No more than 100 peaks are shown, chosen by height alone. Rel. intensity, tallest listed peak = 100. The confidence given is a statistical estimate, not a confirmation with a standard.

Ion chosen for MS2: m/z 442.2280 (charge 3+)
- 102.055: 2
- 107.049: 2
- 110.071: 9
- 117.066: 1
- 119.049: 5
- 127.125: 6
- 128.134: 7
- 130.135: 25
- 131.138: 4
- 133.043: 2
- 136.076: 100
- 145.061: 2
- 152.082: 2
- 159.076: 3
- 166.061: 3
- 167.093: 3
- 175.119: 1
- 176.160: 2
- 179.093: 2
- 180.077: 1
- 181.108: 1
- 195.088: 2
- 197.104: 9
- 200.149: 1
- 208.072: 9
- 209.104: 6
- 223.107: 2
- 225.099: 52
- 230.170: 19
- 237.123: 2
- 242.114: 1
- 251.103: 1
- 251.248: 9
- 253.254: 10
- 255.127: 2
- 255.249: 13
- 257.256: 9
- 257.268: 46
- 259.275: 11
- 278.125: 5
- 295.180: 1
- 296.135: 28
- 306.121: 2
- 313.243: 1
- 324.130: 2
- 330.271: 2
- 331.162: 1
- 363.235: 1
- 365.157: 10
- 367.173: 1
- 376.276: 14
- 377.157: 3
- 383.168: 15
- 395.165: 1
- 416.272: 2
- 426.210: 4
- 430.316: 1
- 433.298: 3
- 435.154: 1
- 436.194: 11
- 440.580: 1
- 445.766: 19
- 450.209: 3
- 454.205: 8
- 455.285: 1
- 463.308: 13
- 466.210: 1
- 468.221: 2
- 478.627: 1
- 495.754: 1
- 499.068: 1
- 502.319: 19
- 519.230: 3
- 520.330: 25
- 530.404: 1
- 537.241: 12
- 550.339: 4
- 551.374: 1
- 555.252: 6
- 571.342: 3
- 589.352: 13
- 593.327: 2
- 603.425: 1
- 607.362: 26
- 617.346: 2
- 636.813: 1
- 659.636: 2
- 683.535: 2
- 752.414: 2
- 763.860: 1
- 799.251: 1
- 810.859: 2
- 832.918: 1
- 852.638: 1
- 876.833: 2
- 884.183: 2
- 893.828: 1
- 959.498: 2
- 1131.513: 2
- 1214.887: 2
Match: SHASATYSGSK(tmt), 0.99
Chemical formula: C53[13C]4H90N15[15N]O20
Precursor mass error: -0.0 ppm
Intensity explained: 66%
Bond coverage: 9 of 10
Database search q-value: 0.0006
Order not shown by the fragments: S1-H2
Peak assignments: 110.071 is imm(H); 117.066 is int. SG-CO; 127.125 is reporter; 128.134 is reporter; 130.135 is reporter; 131.138 is reporter; 136.076 is imm(Y); 145.061 is int. SG; 159.076 is int. AS; 181.108 is int. HA-CO; 197.104 is a2; 209.104 is int. HA; 223.107 is int. YS-CO; 225.099 is b2; 230.170 is intact tag; 251.103 is int. YS; 295.180 is y4-H2O++; 296.135 is b3; 331.162 is int. ASAT; 365.157 is b4-H2O; 367.173 is int. HASA; 376.276 is y1; 383.168 is b4; 426.210 is a5; 436.194 is b5-H2O; 454.205 is b5; 463.308 is y2; 502.319 is y3-H2O; 520.330 is y3; 537.241 is b6-H2O; 555.252 is b6; 589.352 is y4-H2O; 607.362 is y4; 752.414 is y5-H2O

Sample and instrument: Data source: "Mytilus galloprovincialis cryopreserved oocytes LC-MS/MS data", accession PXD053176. The analysed material came from Mytilus galloprovincialis. Conditions of this sample: material: oocytes; multiplexed conditions: seawater control, DMSO 1.5 M, ethylene glycol 1.5 M, each cryoprotectant with flash freezing or monitored slow freezing; fraction: 2. Proteolysis: trypsin. The spectra were recorded on LTQ Orbitrap Elite.